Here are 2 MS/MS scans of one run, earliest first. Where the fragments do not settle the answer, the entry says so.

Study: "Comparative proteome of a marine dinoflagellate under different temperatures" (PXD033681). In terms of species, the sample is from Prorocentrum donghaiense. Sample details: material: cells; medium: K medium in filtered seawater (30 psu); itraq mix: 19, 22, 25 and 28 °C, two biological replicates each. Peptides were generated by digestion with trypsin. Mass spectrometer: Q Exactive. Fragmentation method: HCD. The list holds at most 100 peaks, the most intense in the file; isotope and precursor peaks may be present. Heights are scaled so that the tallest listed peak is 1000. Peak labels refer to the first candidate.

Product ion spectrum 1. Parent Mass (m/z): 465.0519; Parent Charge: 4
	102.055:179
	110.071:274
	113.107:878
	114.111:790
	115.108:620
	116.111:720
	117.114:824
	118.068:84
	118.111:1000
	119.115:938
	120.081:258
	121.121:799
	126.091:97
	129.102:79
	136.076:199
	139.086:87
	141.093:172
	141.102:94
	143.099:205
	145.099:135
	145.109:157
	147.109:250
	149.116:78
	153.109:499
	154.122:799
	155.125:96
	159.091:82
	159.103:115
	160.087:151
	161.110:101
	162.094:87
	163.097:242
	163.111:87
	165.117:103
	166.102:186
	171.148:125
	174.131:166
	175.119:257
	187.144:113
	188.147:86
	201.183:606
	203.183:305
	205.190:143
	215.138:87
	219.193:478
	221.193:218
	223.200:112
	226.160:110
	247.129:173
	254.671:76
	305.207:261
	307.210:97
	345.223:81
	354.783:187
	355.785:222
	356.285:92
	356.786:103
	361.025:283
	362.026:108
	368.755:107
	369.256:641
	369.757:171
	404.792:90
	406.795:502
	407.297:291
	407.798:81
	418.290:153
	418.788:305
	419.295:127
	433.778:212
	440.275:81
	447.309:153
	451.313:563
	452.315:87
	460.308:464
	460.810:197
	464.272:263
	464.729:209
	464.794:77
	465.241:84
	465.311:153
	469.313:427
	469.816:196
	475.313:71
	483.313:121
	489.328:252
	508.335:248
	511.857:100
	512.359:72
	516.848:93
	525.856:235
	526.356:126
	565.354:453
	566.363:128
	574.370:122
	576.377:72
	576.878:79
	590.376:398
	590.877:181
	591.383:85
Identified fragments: 118.111 (tag reporter) | 119.115 (tag reporter) | 113.107 (tag reporter) | 117.114 (tag reporter) | 121.121 (tag reporter) | 114.111 (tag reporter) | 116.111 (tag reporter) | 369.256 (b1(2+)) | 115.108 (tag reporter) | 451.313 (y1) | 460.308 (b3-18(2+)) | 565.354 (y3) | 469.313 (b3(2+)) | 590.376 (b5(2+)) | 418.788 (b2(2+)) | 305.207 (intact tag) | 508.335 (y2) | 525.856 (b4(2+)) | 460.810 (b3-18(2+) isotope) | 469.816 (b3(2+) isotope) | 590.877 (b5(2+) isotope) | 102.055 (imm E) | 369.757 (b1(2+) isotope) | 526.356 (b4(2+) isotope) | 226.160 (y1(2+)) | 516.848 (b4-18(2+)) | 452.315 (y1 isotope) | 591.383 (b5(2+) 2nd isotope) | 254.671 (y2(2+))
Proposed sequence: (+304.21)-K(+304.21)VTLELGGK(+304.21) (0.99)
PTMs: an iTRAQ 8-plex tag on the N-terminus, an iTRAQ 8-plex tag on K1 and an iTRAQ 8-plex tag on K9
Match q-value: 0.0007

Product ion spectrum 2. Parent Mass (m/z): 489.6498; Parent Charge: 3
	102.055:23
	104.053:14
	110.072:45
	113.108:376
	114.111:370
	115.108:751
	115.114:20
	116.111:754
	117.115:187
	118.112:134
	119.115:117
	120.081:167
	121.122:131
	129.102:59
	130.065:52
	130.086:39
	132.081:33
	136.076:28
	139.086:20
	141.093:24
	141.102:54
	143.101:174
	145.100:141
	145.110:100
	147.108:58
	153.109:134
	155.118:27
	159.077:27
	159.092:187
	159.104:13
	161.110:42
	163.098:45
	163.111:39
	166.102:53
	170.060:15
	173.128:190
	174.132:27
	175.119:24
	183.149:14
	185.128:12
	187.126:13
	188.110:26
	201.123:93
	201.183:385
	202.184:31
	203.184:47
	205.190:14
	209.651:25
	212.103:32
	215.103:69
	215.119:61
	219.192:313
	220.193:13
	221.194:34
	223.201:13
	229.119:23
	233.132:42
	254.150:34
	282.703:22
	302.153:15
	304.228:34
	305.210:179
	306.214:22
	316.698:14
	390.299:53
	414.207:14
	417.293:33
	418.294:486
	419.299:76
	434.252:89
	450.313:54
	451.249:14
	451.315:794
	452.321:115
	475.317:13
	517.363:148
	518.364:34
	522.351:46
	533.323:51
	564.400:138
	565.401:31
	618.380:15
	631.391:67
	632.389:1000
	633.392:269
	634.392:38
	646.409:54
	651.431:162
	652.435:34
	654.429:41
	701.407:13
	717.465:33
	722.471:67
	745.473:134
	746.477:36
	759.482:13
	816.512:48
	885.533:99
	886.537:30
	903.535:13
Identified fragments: 632.389 (b3) | 451.315 (y1) | 116.111 (tag reporter) | 115.108 (tag reporter) | 418.294 (b1) | 113.108 (tag reporter) | 114.111 (tag reporter) | 633.392 (b3 isotope) | 117.115 (tag reporter) | 305.210 (intact tag) | 564.400 (y2) | 118.112 (tag reporter) | 745.473 (b4) | 121.122 (tag reporter) | 119.115 (tag reporter) | 452.321 (y1 isotope) | 885.533 (b6-18) | 419.299 (b1 isotope) | 215.103 (internal DV) | 722.471 (y4) | 390.299 (a1) | 533.323 (b2) | 634.392 (b3 2nd isotope) | 746.477 (b4 isotope) | 565.401 (y2 isotope) | 886.537 (b6-18 isotope) | 159.077 (internal TG) | 282.703 (y2(2+)) | 306.214 (intact tag isotope) | 115.114 (tag reporter) | 903.535 (b6)
Proposed sequence: (+304.21)-LDVLTGLK(+304.21) (0.80)